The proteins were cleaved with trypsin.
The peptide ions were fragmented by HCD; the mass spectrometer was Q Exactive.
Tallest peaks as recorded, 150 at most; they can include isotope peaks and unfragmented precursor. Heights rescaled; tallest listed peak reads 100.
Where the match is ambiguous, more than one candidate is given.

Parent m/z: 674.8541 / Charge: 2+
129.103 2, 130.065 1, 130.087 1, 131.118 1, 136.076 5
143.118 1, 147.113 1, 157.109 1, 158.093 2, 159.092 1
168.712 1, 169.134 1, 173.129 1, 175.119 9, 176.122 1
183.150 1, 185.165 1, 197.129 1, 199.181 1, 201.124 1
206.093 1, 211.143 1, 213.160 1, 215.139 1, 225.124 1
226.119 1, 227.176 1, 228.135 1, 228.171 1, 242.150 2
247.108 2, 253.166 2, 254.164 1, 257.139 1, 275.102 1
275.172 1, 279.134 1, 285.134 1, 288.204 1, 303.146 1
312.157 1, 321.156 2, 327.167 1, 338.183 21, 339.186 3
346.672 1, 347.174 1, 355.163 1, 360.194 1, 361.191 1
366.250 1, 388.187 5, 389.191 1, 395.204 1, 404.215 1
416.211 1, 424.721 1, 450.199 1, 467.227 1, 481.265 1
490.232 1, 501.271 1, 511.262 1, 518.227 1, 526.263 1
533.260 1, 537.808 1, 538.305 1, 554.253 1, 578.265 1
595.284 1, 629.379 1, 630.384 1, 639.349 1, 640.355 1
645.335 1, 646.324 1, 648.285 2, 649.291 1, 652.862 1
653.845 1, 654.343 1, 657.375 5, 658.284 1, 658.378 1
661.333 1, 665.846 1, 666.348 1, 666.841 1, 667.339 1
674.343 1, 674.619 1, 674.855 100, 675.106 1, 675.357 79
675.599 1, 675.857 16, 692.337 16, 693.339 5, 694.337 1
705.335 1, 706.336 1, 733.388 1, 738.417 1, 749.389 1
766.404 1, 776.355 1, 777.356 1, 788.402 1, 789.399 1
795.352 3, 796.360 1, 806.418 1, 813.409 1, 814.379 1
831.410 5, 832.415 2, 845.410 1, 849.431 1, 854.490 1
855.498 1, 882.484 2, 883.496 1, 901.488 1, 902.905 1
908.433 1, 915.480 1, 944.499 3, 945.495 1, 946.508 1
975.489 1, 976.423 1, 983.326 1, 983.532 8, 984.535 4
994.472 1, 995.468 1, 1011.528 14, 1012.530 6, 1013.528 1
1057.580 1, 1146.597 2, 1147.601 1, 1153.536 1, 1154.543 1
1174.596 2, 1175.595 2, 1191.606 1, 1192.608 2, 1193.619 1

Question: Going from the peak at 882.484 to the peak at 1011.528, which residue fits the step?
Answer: gap=129.044; residue=glutamate (E); residue mass=129.043

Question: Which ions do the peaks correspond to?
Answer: 136.076 is immonium Y; 157.109 is y1-H2O; 158.093 is y1-NH3; 175.119 is y1; 176.122 is y1 13C; 199.181 is internal LL-CO; 226.119 is internal PQ; 227.176 is internal LL; 247.108 is a2; 254.164 is internal RP; 275.102 is b2; 321.156 is y2-NH3; 338.183 is y2; 339.186 is y2 13C; 346.672 is y5++; 347.174 is y5++ 13C; 355.163 is internal PQE; 360.194 is a3; 388.187 is b3; 389.191 is b3 13C; 416.211 is y6-NH3++; 424.721 is y6++; 450.199 is y3-NH3; 467.227 is y3; 481.265 is y7++; 501.271 is b4; 511.262 is internal RPQE; 518.227 is internal PQEY; 537.808 is y8++; 538.305 is y8++ 13C; 595.284 is y4; 629.379 is a5; 630.384 is a5 13C; 657.375 is b5; 658.378 is b5 13C; 665.846 is p-H2O++; 666.348 is p-NH3++; 674.855 is p++; 675.357 is p++ 13C; 675.857 is p++ 13C2; 692.337 is y5; 693.339 is y5 13C; 694.337 is y5 13C2; 831.410 is y6-NH3; 832.415 is y6-NH3 13C; 854.490 is a7; 855.498 is a7 13C; 882.484 is b7; 944.499 is y7-NH3; 945.495 is y7-NH3 13C; 983.532 is a8; 984.535 is a8 13C; 1011.528 is b8; 1012.530 is b8 13C; 1013.528 is b8 13C2; 1057.580 is y8-NH3; 1146.597 is a9; 1147.601 is a9 13C; 1174.596 is b9; 1175.595 is b9 13C

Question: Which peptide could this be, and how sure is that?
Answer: [Gln->pyro-Glu]-QYLLRPQEYR - 99%

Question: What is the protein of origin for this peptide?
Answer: Gamma-crystallin C (CRYGC, P07315), residues 143 to 152.